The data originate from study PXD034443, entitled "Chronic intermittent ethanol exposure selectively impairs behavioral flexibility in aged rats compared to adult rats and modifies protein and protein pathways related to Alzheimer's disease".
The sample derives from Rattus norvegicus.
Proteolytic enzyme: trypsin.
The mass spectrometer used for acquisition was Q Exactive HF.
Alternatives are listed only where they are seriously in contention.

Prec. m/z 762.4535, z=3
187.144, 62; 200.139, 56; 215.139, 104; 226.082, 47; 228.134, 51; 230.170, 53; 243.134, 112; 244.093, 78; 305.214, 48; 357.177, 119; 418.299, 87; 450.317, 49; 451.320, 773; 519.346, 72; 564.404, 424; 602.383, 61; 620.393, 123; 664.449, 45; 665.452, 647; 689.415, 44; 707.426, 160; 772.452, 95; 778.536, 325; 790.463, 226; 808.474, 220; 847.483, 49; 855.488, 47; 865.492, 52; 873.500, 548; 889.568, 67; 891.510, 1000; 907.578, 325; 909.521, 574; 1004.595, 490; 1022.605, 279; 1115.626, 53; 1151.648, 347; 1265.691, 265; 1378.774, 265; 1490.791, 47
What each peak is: [(451.320, "y1 +K[TMTpro]"), (564.404, "y2 +I"), (665.452, "y3 +T"), (778.536, "y4 +I"), (907.578, "y5 +E"), (418.299, "b1 +[TMTpro]-L"), (519.346, "b2 +T"), (620.393, "b3 +T"), (707.426, "b4 +S"), (808.474, "b5 +T"), (909.521, "b6 +T"), (1022.605, "b7 +I"), (1151.648, "b8 +E"), (1265.691, "b9 +N"), (1378.774, "b10 +I"), (889.568, "y5-H2O"), (602.383, "b3-H2O"), (689.415, "b4-H2O"), (790.463, "b5-H2O"), (891.510, "b6-H2O"), (1004.595, "b7-H2O"), (1490.791, "b11-NH3"), (187.144, "int TI-CO"), (200.139, "int NI-CO"), (215.139, "int TI"), (226.082, "int EN-H2O"), (228.134, "int NI"), (243.134, "int IE"), (244.093, "int EN"), (357.177, "int IEN"), (305.214, "whole tag")]
Possible sequences:
#1 [TMTpro]-LTTSTTIENIEITIK[TMTpro] (99%)
PTMs: a TMTpro tag on the N-terminus and a TMTpro tag on K15 | Error: -0.0 ppm | Matched intensity: 88% | Cleavages seen: 14 of 14 | Species: Rattus norvegicus | Neutral mass: 2284.339 Da | Order taken from the database: none